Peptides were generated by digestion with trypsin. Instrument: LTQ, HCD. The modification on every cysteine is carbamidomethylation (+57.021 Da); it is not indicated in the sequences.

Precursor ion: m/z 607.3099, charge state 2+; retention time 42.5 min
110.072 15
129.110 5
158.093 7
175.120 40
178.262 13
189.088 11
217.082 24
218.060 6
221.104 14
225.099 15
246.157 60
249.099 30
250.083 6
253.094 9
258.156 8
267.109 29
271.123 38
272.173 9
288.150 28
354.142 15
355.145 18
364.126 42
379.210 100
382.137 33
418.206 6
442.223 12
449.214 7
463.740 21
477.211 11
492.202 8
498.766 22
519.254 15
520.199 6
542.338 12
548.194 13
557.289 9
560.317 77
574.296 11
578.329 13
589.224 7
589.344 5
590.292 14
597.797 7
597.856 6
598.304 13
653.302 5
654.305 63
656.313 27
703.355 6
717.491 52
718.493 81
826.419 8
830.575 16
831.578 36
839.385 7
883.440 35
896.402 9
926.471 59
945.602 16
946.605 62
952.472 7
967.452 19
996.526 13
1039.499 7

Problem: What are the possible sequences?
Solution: MRPGPN[Deamidated]GAGLSR
Conf.: 99%

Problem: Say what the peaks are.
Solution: y1 at 175.120 | y6 at 560.317 | y10 at 926.471 | y10^2 at 463.740 | b2 at 288.150 | b4 at 442.223 | b6 at 654.305 | b9 at 839.385 | b10 at 952.472 | b11 at 1039.499 | y1-NH3 at 158.093 | b2-NH3 at 271.123 | p-H2O^2 at 598.304

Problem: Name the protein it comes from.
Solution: Probable oxidoreductase (Aldo/keto reductase) protein (RHE_CH03774, Q2K3R3), residues 93 to 104.

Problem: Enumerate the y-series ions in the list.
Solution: y1, y6 and y10.

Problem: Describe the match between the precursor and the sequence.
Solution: Error in ppm: +1.6 (calculated m/z 607.3089).

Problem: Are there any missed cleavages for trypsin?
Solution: No.